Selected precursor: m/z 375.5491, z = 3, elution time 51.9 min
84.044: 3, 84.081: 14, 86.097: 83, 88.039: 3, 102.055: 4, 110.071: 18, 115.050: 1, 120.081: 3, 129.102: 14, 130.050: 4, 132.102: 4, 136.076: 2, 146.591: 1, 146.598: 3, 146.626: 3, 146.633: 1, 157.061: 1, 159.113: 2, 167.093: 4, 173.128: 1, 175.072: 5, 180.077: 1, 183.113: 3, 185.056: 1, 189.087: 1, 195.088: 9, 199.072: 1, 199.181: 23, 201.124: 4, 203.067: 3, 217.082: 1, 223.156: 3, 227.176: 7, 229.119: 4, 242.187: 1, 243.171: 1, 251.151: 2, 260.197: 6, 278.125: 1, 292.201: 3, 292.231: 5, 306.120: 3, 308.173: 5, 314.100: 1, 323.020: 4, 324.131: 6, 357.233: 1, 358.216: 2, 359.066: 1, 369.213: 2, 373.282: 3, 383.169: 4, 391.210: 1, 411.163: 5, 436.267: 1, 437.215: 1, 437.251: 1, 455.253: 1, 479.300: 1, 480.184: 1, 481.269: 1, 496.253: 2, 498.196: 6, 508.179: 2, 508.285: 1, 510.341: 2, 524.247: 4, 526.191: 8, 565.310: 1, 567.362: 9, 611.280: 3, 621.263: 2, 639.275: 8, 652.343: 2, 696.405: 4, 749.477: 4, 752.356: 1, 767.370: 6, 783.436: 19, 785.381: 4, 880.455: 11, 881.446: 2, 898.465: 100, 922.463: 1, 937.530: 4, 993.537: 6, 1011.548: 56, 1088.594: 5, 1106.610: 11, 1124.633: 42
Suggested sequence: LLDSEGHIKL
Confidence: 0.99
Modified residues: none; Molecular formula: C50H85N13O16; Calculated mass: 1123.6237 Da; Intensity explained: 77%; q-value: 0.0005; Protein match: Protein kinase C iota type (PRKCI, P41743); Location: 385-394; Measured neutral mass: 1123.625 Da
Fragment matches:
mz,ion
84.044,Imm-E-H2O
84.081,Imm-K-NH3
86.097,Imm-L/I
88.039,Imm-D
102.055,Imm-E
110.071,Imm-H
132.102,y1
167.093,int(GH-CO)
175.072,int(DS-CO)
185.056,int(DS-H2O)
189.087,int(SE-CO)
195.088,int(GH)
199.072,int(SE-H2O)
199.181,a2
201.124,int(LD-CO)
203.067,int(DS)
217.082,int(SE)
223.156,int(HI-CO)
227.176,b2
229.119,int(LD)
242.187,y2-H2O
243.171,y2-NH3
251.151,int(HI)
260.197,y2
306.120,int(EGH-H2O)
308.173,int(GHI)
324.131,int(EGH)
373.282,y3
411.163,int(SEGH)
436.267,int(GHIK)
437.215,int(EGHI)
510.341,y4
567.362,y5
696.405,y6
752.356,b7
783.436,y7
880.455,y8-H2O
881.446,y8-NH3
898.465,y8
993.537,b9
1011.548,y9
1124.633,parent

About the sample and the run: The sample is from Homo sapiens. Enzyme: none (no digestion step). Instrument = Orbitrap Fusion.